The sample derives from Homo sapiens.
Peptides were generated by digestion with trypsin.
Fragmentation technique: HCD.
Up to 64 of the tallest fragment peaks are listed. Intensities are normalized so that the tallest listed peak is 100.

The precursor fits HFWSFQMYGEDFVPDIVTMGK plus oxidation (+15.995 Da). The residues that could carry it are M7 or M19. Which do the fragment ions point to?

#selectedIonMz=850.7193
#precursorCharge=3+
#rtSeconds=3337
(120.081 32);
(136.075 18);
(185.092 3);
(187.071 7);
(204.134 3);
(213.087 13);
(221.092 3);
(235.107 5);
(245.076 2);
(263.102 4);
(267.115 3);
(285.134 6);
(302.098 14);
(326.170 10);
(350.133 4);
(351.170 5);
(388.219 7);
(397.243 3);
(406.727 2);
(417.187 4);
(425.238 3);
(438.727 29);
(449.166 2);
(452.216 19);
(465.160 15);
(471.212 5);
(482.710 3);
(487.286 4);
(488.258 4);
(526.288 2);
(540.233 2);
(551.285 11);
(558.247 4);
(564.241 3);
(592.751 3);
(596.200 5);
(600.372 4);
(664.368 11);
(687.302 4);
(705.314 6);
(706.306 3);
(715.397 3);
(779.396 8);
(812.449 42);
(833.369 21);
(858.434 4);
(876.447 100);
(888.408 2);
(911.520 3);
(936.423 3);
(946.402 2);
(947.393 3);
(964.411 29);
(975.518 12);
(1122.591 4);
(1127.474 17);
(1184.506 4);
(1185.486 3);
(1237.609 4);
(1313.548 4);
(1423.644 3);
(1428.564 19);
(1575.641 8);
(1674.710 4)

Position of the modification: M19. Written out: HFWSFQMYGEDFVPDIVTM(ox)GK. The observation of y8(2+) at 438.727, y8 at 876.447 and b7 at 964.411 is consistent with M19 and inconsistent with M7.

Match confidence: 99%
Marked peaks:
876.447	y8
812.449	y8-64
120.081	immonium F
438.727	y8(2+)
964.411	b7
833.369	b6
452.216	y4
1428.564	b11
136.075	immonium Y
1127.474	b8
465.160	internal-YGED
302.098	internal-GED
213.087	internal-PD
975.518	y9
551.285	y5
664.368	y6
326.170	internal-PDI
1575.641	b12
779.396	y7
187.071	internal-GE
388.219	y4-64
705.314	b5
285.134	b2
351.170	y3
235.107	internal-SF
471.212	b3
558.247	b4
1674.710	b13
687.302	b5-18
1184.506	b9
487.286	y5-64
488.258	y9(2+)
1313.548	b10
600.372	y6-64
858.434	y8-18
350.133	internal-YGE
417.187	b6(2+)
1237.609	y11
1122.591	y10
263.102	internal-DF
425.238	internal-VPDI
482.710	b7(2+)
564.241	b8(2+)
204.134	y2
911.520	y9-64
221.092	internal-YG
185.092	internal-PD-28
592.751	b9(2+)
947.393	b7-17
715.397	y7-64
406.727	y8-64(2+)
449.166	internal-GEDF
540.233	b4-18
946.402	b7-18
245.076	internal-ED
526.288	internal-PDIVT